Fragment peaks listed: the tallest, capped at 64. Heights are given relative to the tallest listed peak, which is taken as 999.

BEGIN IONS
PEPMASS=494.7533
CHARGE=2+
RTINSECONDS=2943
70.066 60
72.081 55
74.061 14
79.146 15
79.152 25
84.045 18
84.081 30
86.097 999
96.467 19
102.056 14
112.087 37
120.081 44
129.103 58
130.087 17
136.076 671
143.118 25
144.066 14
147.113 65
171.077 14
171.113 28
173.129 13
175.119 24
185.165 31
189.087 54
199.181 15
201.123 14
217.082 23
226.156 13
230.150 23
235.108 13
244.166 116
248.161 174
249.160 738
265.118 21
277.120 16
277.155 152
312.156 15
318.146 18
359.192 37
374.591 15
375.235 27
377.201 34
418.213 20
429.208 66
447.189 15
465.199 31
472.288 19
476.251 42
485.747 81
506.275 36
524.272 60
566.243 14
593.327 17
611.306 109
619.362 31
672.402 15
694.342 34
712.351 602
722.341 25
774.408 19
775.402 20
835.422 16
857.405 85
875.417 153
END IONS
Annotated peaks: 147.113 (y1 +K), 248.161 (y2 +T), 377.201 (y3 +E), 524.272 (y4 +F), 611.306 (y5 +S), 712.351 (y6 +T), 875.417 (y7 +Y), 277.155 (b2 +LY), 129.103 (y1-H2O), 130.087 (y1-NH3), 230.150 (y2-H2O), 359.192 (y3-H2O), 694.342 (y6-H2O), 857.405 (y7-H2O), 429.208 (y7-H2O(2+)), 249.160 (a2), 485.747 (precursor-H2O(2+)), 171.077 (int TS-H2O), 189.087 (int TS), 235.108 (int SF), 265.118 (int YT), 277.120 (int FE), 465.199 (int TSFE), 74.061 (Imm-T), 84.045 (Imm-E-H2O), 84.081 (Imm-K-NH3), 86.097 (Imm-L/I), 102.056 (Imm-E), 120.081 (Imm-F), 136.076 (Imm-Y)
Candidate: LYTSFETK
Confidence: confident, 99%
Other possibilities: none
Formula: C46H69N9O15; Intensity explained: 83%; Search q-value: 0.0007; Protein match: Clu-1 (WBGene00090492, A0A2A6BQ33); Taxon: Pristionchus pacificus; Stretches of unproven order: none

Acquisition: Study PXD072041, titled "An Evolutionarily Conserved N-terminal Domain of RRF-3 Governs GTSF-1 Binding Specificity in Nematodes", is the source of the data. Species in the dataset: Caenorhabditis briggsae and Pristionchus pacificus. The study tests whether the nematode GTSF-1 binds the RNA-dependent RNA polymerase RRF-3, rather than PIWI, across nematode species, and maps the binding domain. Immunoprecipitation with mass spectrometry of GTSF-1 from gravid adult lysates of C. briggsae and P. pacificus was compared with rabbit IgG control pull-downs or gtsf-1 deletion animals, with 4 biological replicates. Conditions of this sample: material: whole animals (gravid adults); genotype: wild type; treatment: IgG control (rabbit IgG); time: adult; extract: immunoprecipitation. The proteins underwent trypsin digestion. For these measurements the instrument was Q Exactive Plus and fragmentation was done by HCD.